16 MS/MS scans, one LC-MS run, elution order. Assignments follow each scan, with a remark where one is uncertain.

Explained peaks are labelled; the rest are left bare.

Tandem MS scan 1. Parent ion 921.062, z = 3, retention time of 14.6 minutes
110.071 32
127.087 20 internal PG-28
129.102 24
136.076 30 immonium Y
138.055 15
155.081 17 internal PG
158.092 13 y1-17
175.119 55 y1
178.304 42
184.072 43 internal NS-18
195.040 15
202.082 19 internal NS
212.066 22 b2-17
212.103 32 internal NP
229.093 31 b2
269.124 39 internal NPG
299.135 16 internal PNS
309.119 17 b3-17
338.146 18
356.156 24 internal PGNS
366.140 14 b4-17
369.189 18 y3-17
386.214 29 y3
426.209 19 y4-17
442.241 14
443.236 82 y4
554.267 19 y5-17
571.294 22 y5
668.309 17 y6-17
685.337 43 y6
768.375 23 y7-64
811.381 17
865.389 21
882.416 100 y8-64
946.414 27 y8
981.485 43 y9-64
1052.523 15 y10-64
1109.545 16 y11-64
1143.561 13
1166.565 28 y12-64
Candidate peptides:
  NNPGNSGPNSYGGGGGGSGGAVNM[Oxidation]NQGPNR [0.60]

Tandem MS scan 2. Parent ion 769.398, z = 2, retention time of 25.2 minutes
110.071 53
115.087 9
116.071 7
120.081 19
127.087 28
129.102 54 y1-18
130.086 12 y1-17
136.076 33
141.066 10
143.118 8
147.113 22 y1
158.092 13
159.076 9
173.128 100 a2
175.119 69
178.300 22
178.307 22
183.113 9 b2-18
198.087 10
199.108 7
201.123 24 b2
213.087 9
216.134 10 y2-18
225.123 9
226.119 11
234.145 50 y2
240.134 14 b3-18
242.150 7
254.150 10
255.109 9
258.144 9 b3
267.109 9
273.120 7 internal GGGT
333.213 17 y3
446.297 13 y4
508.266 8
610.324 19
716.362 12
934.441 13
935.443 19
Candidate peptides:
  SLGGGTGSGM[Oxidation]GTLLVSK [0.90]
Modified residues: oxidation on M10; Molecular formula: C63H112N18O24S; Monoisotopic mass: 1536.7818 Da; Bonds covered: 6 of 16

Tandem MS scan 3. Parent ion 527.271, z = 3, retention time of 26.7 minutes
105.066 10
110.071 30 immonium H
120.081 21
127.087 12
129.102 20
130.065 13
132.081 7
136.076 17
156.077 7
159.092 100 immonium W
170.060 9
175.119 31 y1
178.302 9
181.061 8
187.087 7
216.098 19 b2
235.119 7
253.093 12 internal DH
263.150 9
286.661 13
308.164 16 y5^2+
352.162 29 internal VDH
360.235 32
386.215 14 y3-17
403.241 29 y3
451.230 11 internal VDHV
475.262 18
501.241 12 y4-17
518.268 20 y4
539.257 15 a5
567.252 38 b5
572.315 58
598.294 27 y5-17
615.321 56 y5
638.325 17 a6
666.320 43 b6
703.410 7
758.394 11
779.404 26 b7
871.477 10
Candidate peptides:
  SQVDHVLWPDGK[Carbamyl]R [0.90]
Modified residues: carbamylation on K12; Molecular formula: C69H106N22O21; Monoisotopic mass: 1578.7903 Da; Bonds covered: 8 of 12; Protein: Adenosylhomocysteinase (O3P69_002437, A0AAW0UKG0)

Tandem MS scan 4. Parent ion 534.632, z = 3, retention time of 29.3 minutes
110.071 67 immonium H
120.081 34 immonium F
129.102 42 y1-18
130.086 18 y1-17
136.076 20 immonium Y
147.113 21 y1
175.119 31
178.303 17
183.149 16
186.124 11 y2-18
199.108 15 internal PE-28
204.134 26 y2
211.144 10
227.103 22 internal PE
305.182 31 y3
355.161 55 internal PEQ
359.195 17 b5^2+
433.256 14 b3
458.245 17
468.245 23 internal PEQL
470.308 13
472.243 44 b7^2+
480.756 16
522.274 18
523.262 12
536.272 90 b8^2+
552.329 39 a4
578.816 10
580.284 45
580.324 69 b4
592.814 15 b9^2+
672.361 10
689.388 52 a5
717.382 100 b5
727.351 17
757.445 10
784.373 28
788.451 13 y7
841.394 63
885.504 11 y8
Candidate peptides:
  RYLFHPEQLITGK [0.99]
Modified residues: none; Molecular formula: C75H116N20O19; Monoisotopic mass: 1600.8726 Da; Bonds covered: 10 of 12; Protein: Tubulin alpha chain (O3P69_017423, A0AAW0TYU5)

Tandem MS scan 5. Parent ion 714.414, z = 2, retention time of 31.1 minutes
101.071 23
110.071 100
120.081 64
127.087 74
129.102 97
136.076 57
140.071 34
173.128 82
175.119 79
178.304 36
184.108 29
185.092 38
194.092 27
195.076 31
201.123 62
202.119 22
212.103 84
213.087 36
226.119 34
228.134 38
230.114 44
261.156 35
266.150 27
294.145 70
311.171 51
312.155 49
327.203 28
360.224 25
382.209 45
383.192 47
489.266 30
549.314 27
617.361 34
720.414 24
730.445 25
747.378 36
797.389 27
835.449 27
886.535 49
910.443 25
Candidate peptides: unknown

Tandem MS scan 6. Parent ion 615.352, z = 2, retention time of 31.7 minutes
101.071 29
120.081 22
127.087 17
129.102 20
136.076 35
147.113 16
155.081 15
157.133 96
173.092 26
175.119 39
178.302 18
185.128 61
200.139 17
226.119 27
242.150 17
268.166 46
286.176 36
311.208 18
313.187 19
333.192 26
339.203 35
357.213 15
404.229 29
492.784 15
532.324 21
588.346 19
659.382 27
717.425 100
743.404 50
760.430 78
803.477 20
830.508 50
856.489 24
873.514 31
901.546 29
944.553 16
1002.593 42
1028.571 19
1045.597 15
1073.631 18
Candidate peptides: not identified

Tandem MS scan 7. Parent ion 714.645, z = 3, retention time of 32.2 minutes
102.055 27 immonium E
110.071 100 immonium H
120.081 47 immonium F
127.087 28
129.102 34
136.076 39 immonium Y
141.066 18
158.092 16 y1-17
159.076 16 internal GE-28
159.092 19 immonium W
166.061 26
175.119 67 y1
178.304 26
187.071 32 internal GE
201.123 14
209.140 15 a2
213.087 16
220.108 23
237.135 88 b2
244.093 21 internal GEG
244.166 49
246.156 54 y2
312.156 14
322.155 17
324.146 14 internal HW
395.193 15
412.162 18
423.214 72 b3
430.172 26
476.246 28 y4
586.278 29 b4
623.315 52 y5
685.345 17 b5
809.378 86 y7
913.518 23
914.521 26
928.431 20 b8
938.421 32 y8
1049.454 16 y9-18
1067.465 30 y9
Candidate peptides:
  VHWYVGEGM[Oxidation]EEGEFTEAR [0.99]
Modified residues: oxidation on M9; Molecular formula: C94H132N24O32S; Monoisotopic mass: 2140.9160 Da; Bonds covered: 12 of 17

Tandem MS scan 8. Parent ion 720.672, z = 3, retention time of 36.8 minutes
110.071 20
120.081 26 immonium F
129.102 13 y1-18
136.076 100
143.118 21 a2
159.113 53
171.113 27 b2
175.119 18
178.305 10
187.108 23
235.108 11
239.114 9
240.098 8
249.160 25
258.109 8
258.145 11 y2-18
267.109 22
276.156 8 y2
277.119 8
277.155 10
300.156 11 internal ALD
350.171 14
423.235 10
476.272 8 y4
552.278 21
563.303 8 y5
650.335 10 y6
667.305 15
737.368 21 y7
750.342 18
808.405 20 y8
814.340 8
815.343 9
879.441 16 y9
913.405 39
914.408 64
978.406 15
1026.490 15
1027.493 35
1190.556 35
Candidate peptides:
  VALDFEQEM[Oxidation]TTAASSSSLEK [0.90]
Modified residues: oxidation on M9; Molecular formula: C90H146N22O37S; Monoisotopic mass: 2158.9940 Da; Bonds covered: 8 of 19

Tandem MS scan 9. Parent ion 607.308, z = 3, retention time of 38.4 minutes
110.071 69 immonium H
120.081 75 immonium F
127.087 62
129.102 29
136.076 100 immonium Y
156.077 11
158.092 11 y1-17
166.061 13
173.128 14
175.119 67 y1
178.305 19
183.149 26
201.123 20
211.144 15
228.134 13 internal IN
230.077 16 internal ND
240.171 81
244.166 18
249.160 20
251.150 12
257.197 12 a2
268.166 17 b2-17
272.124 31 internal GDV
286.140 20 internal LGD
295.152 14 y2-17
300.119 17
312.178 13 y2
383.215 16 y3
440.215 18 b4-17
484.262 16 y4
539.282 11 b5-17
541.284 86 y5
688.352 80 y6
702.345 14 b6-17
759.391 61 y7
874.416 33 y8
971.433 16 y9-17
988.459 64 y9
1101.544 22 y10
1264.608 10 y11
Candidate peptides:
  [Carbamyl]-KLGDVYINDAFGTAHR [0.70]
  K[Carbamyl]LGDVYINDAFGTAHR [0.20]
The fragments leave the site open.
Protein: Phosphoglycerate kinase (O3P69_008036, A0AAW0T060)

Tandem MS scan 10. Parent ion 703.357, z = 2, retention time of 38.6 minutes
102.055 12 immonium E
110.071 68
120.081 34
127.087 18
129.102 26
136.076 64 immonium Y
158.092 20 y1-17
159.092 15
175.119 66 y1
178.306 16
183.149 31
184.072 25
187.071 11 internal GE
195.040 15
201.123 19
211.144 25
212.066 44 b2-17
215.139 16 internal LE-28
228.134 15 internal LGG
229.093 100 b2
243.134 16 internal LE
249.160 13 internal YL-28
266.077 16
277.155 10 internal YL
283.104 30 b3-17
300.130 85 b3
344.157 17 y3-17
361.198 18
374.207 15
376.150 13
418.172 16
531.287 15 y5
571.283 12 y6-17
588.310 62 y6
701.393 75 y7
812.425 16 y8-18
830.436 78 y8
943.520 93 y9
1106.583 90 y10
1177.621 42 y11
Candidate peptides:
  NNAYLELGGLGER [0.99]
Modified residues: none; Molecular formula: C60H96N18O21; Monoisotopic mass: 1404.6997 Da; Bonds covered: 8 of 12

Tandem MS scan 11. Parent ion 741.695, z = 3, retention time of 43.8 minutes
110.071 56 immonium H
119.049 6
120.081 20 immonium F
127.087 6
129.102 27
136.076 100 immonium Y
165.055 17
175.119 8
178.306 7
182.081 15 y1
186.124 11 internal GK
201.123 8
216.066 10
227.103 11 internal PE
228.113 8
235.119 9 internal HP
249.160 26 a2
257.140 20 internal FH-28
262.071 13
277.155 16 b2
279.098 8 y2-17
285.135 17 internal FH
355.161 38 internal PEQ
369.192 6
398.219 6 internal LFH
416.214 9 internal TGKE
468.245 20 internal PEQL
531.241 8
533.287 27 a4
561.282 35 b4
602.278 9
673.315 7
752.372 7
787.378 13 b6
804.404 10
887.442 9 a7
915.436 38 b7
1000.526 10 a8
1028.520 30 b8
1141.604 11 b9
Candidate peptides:
  YLFHPEQLITGKEDAANNY [0.90]
Modified residues: none; Molecular formula: C101H147N25O32; Monoisotopic mass: 2222.0644 Da; Bonds covered: 7 of 18; Protein: Tubulin alpha chain (O3P69_017423, A0AAW0TYU5)

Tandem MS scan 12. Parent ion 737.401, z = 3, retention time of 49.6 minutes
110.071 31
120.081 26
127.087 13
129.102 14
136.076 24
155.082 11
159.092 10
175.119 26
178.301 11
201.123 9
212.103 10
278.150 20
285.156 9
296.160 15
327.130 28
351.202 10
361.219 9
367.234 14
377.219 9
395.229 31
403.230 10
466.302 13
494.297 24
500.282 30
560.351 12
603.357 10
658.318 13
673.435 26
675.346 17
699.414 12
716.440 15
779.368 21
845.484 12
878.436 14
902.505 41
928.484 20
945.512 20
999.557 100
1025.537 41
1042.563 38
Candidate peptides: not identified

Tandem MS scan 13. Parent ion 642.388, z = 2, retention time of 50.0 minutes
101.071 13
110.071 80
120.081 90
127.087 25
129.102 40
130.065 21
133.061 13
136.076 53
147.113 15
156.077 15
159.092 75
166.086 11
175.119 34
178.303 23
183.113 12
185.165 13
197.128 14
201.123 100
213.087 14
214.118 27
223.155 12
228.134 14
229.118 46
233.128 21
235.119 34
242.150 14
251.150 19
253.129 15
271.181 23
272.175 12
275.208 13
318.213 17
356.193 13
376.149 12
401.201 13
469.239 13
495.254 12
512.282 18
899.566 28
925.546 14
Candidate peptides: unknown

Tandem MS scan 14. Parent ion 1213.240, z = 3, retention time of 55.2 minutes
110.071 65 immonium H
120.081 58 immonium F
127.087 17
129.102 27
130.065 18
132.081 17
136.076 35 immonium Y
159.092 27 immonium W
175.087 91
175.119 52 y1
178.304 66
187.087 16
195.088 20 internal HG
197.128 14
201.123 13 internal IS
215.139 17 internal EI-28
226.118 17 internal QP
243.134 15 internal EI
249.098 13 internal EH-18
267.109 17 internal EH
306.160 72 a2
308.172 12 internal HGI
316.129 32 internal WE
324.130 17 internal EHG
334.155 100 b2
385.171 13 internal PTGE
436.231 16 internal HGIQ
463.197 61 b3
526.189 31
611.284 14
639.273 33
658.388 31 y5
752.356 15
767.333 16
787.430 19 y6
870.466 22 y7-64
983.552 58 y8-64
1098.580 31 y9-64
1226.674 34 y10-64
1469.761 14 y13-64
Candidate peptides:
  FWEIISDEHGIQPTGEYTGADKDLM[Oxidation]ELQLER as its M+1 isotope [0.30]
  FWEIISDEHGIQ[Deamidated]PTGEYTGADKDLM[Oxidation]ELQLER [0.25]
Deamidation and a 13C precursor both add about 1 Da.

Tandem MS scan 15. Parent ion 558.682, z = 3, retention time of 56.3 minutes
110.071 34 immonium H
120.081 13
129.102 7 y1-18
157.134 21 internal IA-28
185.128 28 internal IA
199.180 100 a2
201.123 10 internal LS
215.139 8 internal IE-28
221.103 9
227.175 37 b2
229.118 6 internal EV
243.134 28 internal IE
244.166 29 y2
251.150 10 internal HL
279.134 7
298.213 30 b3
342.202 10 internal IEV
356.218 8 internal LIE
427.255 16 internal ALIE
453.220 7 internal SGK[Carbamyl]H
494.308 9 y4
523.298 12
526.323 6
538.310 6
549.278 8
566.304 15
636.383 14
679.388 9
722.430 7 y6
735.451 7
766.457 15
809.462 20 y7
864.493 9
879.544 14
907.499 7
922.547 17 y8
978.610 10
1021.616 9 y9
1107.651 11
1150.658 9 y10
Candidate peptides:
  LIALIEVLSGK[Carbamyl]HLPK [0.90]
Modified residues: carbamylation on K11; Molecular formula: C78H136N20O20; Monoisotopic mass: 1673.0240 Da; Bonds covered: 9 of 14; Protein: Calponin-homology (CH) domain-containing protein (O3P69_012876, A0AAW0TUK1)

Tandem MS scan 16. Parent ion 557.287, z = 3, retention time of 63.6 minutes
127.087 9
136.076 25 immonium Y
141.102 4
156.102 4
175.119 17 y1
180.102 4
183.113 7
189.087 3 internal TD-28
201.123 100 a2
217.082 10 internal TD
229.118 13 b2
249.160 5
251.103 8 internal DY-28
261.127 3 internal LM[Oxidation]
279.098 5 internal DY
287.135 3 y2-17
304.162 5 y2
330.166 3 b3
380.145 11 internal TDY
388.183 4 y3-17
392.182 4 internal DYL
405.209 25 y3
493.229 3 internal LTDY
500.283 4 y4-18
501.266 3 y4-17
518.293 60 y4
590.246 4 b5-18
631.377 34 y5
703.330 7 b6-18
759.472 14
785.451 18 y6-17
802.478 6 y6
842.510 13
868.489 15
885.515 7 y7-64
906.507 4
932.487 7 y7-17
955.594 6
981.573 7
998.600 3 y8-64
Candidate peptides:
  DLTDYLM[Oxidation]K[Carbamyl]ILTER [0.90]
Modified residues: oxidation on M7 and carbamylation on K8; Molecular formula: C72H120N18O25S; Monoisotopic mass: 1668.8393 Da; Bonds covered: 8 of 12

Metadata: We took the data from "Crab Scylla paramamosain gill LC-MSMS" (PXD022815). In terms of species, the sample is from Scylla paramamosain. Gill proteins extracted with 8 M urea and sonication, cleaned up, separated by SDS-PAGE in five fractions, in-gel trypsin digestion, fractions pooled; C18 nanoLC with 194 min gradient on Orbitrap Fusion Lumos, DDA HCD; MaxQuant LFQ. The peptides come from proteins digested with trypsin. Instrument: Orbitrap Fusion Lumos (fragmentation by HCD).